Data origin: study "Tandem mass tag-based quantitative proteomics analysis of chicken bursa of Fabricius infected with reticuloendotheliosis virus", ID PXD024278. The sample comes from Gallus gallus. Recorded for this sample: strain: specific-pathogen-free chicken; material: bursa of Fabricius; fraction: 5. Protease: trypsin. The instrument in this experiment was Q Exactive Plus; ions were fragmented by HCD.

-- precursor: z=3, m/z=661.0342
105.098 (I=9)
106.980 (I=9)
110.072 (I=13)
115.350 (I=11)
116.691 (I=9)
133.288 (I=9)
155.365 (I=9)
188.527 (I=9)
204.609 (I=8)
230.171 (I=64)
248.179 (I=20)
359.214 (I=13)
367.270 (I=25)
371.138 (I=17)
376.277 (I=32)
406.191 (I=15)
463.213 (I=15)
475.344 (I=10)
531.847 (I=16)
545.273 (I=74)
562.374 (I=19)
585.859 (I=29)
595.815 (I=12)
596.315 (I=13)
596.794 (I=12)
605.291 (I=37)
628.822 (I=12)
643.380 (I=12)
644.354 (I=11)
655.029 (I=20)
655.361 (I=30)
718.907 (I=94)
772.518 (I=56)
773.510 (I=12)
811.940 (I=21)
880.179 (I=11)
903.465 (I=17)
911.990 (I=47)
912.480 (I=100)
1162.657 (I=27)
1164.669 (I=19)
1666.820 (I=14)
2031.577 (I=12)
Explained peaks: 110.072 imm H, 230.171 whole tag, 359.214 b1, 376.277 y1, 406.191 b5^2, 463.213 b6^2, 475.344 y2, 545.273 b3, 562.374 y3, 585.859 y8^2, 605.291 b8^2, 655.029 parent-H2O^3, 655.361 parent-NH3^3, 718.907 y10^2, 772.518 y5, 811.940 y12^2
Peptide: (tmt)-EADHENQRPISVK(tmt)
Match probability: 99%
Could also be: none close
Mods: a TMT 6/10/11-plex tag on the N-terminus and a TMT 6/10/11-plex tag on K13 | Theoretical neutral mass: 1980.0794 Da | Error: +0.7 ppm | Bond coverage: 8 of 12 | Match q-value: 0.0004 | Measured neutral mass: 1980.081 Da | Residues whose order the peaks leave open: A2-D3, H4-E5, Q7-R8, P9-I10